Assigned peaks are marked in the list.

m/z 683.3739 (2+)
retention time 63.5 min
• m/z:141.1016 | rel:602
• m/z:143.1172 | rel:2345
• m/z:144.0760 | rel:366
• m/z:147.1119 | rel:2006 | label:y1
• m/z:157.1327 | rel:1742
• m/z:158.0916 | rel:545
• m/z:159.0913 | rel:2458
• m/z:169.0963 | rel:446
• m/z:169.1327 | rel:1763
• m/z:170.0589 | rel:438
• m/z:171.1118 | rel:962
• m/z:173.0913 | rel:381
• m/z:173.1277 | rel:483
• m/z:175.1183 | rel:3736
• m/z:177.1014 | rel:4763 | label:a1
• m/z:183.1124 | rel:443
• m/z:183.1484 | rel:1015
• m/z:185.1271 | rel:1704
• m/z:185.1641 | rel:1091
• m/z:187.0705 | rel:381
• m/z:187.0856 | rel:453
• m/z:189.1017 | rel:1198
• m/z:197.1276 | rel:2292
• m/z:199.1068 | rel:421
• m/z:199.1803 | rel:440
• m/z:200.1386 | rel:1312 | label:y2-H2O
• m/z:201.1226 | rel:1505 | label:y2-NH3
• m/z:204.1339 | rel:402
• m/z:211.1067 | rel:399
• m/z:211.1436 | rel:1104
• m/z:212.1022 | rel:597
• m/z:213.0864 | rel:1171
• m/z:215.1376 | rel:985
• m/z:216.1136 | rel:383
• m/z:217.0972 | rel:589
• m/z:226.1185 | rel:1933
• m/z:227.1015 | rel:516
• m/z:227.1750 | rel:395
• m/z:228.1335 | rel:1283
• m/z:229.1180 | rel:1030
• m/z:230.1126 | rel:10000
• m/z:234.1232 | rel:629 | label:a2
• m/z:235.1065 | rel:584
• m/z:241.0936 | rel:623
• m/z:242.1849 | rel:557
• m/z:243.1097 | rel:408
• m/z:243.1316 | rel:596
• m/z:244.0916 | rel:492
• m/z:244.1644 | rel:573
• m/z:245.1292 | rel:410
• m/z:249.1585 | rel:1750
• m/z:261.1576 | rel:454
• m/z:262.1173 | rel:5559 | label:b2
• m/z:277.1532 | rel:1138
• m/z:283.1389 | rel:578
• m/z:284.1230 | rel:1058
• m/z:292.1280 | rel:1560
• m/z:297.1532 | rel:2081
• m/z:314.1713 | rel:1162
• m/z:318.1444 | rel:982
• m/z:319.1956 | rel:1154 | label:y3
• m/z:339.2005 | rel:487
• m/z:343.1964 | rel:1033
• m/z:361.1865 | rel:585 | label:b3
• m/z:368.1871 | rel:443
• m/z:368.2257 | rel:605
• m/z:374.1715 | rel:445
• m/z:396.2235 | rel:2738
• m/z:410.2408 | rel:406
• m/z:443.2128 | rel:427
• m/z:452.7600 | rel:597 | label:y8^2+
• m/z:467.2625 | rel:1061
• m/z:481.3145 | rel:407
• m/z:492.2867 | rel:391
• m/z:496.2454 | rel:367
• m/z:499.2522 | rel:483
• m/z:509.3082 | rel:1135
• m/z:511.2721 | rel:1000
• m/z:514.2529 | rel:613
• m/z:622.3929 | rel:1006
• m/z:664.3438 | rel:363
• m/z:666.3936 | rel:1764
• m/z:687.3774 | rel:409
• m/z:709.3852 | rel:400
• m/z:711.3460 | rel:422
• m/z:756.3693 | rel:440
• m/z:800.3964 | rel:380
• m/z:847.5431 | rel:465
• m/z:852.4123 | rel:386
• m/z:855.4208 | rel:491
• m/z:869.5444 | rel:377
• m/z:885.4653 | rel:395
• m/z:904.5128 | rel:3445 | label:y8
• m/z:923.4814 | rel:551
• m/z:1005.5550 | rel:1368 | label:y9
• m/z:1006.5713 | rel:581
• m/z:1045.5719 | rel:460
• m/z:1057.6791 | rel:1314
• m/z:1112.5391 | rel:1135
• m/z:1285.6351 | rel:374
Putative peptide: (+57.02)-FGVTPEFLVTAK
P(correct): 40%
Competing matches: none of these - 60%
Observed mass: 1364.733 Da

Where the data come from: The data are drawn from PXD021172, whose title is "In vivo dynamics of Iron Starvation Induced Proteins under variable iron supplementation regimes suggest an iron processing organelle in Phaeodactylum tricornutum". Source species: Phaeodactylum tricornutum. The sample: material: cells. Proteins were digested with trypsin. Recorded on Q Exactive Plus.